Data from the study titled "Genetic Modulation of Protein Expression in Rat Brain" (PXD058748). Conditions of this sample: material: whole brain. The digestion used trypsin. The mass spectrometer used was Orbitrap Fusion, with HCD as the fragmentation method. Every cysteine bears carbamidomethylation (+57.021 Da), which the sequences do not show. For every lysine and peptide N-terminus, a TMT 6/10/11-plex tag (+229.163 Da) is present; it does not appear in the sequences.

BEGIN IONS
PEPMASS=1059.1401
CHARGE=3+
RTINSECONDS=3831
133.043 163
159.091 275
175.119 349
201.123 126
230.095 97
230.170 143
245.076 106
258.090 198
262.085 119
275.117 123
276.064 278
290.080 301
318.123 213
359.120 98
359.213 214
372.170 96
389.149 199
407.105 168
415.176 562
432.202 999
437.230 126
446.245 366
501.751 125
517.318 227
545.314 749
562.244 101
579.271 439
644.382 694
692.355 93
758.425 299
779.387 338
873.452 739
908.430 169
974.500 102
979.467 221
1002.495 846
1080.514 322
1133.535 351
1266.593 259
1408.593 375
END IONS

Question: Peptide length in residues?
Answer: The peptide is 24 residues long.

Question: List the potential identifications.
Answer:
1) ESVVNDEMCDICEVWTAESLFPCR (prob. 0.99)

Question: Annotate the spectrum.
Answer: 175.119 (y1+); 432.202 (y3+); 579.271 (y4+); 692.355 (y5+); 779.387 (y6+); 908.430 (y7+); 979.467 (y8+); 1080.514 (y9+); 1266.593 (y10+); 359.213 (b1+); 446.245 (b2+); 545.314 (b3+); 644.382 (b4+); 758.425 (b5+); 873.452 (b6+); 1002.495 (b7+); 1133.535 (b8+); 1408.593 (b10+); 318.123 (y2-NH3+); 415.176 (y3-NH3+); 562.244 (y4-NH3+); 517.318 (a3+); 974.500 (a7+); 201.123 (internal-SL); 230.095 (internal-PC-CO); 245.076 (internal-DE); 258.090 (internal-PC); 262.085 (internal-CE-CO); 276.064 (internal-CD); 290.080 (internal-CE); 359.120 (internal-NDE); 389.149 (internal-CDI); 407.105 (internal-MCD); 133.043 (imm C(cam)); 159.091 (imm W); 230.170 (whole tag)

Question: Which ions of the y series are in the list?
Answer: y1, y3, y4, y5, y6, y7, y8, y9 and y10.

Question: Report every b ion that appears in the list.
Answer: b1, b2, b3, b4, b5, b6, b7, b8 and b10.